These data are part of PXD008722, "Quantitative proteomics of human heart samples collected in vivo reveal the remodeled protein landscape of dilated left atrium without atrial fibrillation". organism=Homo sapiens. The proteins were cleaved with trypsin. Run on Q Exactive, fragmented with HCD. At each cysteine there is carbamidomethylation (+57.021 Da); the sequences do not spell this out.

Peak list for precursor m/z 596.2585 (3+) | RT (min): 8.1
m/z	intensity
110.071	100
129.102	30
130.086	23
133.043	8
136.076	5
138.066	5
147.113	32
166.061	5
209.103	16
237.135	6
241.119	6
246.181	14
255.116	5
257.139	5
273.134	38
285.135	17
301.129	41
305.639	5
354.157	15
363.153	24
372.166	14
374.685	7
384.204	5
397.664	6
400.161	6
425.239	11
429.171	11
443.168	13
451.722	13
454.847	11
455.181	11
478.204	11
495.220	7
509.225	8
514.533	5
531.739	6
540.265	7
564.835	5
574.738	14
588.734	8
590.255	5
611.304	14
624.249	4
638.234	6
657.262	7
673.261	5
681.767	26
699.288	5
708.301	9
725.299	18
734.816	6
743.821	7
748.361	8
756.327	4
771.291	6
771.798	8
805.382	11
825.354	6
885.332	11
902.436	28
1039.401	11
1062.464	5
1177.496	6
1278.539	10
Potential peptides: none found
Neutral mass: 1785.754 Da